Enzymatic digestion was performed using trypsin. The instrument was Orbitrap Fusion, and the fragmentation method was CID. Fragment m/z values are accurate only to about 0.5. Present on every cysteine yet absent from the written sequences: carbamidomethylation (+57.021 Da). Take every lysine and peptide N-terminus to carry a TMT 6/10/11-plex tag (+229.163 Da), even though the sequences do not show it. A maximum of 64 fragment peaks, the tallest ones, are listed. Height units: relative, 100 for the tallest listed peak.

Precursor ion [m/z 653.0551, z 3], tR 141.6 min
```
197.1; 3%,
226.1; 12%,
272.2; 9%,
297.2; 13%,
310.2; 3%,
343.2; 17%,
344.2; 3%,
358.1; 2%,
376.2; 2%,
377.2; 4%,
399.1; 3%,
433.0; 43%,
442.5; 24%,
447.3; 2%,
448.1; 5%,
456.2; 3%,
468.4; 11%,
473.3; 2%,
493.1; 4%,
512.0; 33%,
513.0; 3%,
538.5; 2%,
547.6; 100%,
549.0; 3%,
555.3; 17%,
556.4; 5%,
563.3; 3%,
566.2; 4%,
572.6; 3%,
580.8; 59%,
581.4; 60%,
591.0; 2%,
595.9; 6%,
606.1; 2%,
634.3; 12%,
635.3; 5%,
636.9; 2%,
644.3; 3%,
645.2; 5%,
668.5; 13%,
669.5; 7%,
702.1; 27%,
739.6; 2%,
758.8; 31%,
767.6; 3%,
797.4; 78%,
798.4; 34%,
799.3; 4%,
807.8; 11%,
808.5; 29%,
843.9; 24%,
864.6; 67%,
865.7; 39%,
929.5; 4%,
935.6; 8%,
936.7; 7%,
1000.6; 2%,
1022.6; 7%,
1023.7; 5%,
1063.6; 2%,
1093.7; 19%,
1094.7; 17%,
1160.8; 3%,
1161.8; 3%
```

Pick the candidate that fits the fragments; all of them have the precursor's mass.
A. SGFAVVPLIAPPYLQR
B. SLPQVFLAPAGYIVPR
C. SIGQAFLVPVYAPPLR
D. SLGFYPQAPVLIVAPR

Answer: D
Tally of matched b and y ions: 2 for A, 1 for B, 1 for C and 17 for D.

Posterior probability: 99%
Identified fragments:
  272.2 y2
  343.2 y3
  433.0 y8^2
  468.4 y9^2
  512.0 b7^2
  547.6 b8^2
  555.3 y5
  556.4 y5+i
  580.8 y11^2
  595.9 b9^2
  634.3 b4
  635.3 b4+i
  668.5 y6
  669.5 y6+i
  702.1 b11^2
  758.8 b12^2
  767.6 y7
  797.4 b5
  798.4 b5+i
  807.8 b13^2
  843.9 b14^2
  864.6 y8
  865.7 y8+i
  935.6 y9
  1022.6 b7
  1023.7 b7+i
  1063.6 y10
  1093.7 b8
  1094.7 b8+i
  1160.8 y11